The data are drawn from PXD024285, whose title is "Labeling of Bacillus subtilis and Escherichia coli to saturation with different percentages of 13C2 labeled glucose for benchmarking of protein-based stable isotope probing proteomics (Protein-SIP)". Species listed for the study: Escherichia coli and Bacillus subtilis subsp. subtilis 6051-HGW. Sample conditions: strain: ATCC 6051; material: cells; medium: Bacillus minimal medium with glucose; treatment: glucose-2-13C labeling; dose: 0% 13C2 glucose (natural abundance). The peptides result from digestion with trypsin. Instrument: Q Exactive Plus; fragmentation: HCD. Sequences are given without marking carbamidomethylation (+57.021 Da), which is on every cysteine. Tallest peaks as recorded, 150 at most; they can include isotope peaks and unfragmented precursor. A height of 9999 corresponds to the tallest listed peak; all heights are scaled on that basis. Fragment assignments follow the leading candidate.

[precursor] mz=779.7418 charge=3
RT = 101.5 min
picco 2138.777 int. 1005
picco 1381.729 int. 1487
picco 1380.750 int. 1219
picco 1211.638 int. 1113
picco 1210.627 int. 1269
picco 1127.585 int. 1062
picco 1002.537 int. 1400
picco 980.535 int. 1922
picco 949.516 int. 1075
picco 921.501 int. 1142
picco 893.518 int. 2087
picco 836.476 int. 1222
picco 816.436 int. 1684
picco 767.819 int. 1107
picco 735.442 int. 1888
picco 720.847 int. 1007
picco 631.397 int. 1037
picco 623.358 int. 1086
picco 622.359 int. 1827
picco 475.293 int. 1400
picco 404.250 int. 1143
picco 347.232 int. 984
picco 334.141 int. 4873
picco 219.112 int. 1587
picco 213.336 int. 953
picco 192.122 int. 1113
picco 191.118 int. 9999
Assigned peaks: 347.232 = y3 +TVK | 404.250 = y4 +G | 475.293 = y5 +A | 622.359 = y6 +F | 735.442 = y7 +L | 836.476 = y8 +T | 893.518 = y9 +G | 980.535 = y10 +S | 1210.627 = y12 +TE | 1380.750 = y14 +GI | 1002.537 = y19^2+ | 219.112 = b2 +AF | 334.141 = b3 +D | 1127.585 = b10 | 191.118 = a2 | 631.397 = int(PLHLGI) | 192.122 = a2 13C | 623.358 = y6 13C | 1211.638 = y12 13C
Proposed peptide: AFDYPLHLGITESGTLFAGTVK
Est. probability: 0.99
Formula: C109H165N25O32 | Calculated monoisotopic mass: 2336.2052 Da | Precursor mass error: -0.7 ppm | Backbone bonds with an ion: 12 of 21 | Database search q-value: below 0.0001 | Organism: Bacillus subtilis | Measured neutral mass: 2336.204 Da | Order not fixed by the main ion series: A1-F2, Y4-L8, G9-I10, T11-E12, T20-K22